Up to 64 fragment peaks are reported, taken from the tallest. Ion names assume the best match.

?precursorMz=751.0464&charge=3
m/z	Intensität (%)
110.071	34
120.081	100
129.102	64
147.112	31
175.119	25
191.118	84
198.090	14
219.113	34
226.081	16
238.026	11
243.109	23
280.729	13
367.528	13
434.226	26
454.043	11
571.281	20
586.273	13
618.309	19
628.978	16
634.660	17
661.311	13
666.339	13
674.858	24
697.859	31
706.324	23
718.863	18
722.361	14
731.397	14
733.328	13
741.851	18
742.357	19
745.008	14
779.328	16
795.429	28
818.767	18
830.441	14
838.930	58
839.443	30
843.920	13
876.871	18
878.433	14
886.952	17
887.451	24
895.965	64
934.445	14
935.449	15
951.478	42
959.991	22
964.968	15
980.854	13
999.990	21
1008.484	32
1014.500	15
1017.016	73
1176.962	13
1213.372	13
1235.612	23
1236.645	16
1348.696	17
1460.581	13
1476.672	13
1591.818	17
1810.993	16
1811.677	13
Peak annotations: y1+ +K 147.112, y4+ +TGE 434.226, y5+ +H 571.281, y10+ 1235.612, y10++ 618.309, y11+ +I 1348.696, y11++ 674.858, y12++ +L 731.397, y13++ +Q 795.429, y14++ +S 838.930, y15++ +N 895.965, y17++ +NQ 1017.016, b2+ +AF 219.113, b12++ 706.324, b16++ 959.991, y1-H2O+ 129.102, y11-NH3++ 666.339, y14-NH3++ 830.441, y15-H2O++ 886.952, y15-NH3++ 887.451, y17-NH3++ 1008.484, b16-NH3++ 951.478, a2+ 191.118, int. NQ 243.109, immonium H 110.071, immonium F 120.081
Ranking:
1. AFNQNSQLIEHERIHTGEK (very strong)
Modifications: none | Precursor mass error: +1.4 ppm | Bonds covered: 12 of 18 | Measured neutral mass: 2250.117 Da

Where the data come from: The sample: run type: standard. Fragmentation = HCD. Source: synthetic peptides.